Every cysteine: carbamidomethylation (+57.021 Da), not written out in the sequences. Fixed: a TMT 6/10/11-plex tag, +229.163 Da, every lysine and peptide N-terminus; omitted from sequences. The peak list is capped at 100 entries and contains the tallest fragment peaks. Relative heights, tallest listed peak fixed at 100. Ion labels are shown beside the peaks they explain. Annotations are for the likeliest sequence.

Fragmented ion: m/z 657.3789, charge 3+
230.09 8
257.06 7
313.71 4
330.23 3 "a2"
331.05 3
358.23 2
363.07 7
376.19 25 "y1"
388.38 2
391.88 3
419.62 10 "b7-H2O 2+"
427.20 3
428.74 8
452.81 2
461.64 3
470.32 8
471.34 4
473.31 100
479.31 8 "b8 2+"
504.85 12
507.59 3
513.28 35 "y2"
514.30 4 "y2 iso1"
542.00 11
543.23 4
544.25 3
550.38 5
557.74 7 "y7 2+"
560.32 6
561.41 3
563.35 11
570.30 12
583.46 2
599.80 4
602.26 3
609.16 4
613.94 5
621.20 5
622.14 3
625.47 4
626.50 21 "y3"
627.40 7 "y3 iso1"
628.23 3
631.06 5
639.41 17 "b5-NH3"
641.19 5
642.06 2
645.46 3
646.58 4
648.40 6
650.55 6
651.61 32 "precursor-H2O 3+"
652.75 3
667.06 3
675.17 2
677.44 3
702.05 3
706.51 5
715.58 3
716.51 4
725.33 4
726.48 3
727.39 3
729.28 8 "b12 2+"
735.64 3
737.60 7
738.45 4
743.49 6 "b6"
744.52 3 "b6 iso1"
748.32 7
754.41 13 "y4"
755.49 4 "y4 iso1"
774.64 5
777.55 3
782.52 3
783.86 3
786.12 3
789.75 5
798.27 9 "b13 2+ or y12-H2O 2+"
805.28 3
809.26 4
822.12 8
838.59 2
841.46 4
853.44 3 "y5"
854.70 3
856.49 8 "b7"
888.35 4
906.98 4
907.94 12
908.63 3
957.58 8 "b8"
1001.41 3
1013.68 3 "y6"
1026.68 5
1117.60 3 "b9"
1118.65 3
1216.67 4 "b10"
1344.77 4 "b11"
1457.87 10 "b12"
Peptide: GAIANSLTCVQLHK
Chance of being right: 99%
Modified residues: only the fixed ones; Chemical formula: C80[13C]8H150N22[15N]2O24S; Precursor error: -1.8 ppm; Cleavages seen: 8 of 13; Source protein: Disco-interacting protein 2 homolog C (DIP2C, Q9Y2E4); Measured neutral mass: 1969.115 Da; Order not fixed by the main ion series: G1-S6

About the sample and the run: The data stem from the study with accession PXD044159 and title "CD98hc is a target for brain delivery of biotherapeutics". This sample is of Homo sapiens origin. The study engineers an Fc-based transport vehicle binding CD98hc (SLC3A2) to carry antibodies across the blood-brain barrier, and characterises its kinetics and biodistribution in knock-in mice and cynomolgus monkeys. These runs are TMT-multiplexed proteomics of isolated brain vessels (capillaries), likely used to profile membrane transporter targets such as CD98hc at the blood-brain barrier. The runs are two TMT sets, each split into 8 high-pH fractions. Enzyme: trypsin. MS instrument: Orbitrap Fusion | fragmentation: CID. Fragment masses are of low resolution, good to about 0.5 m/z.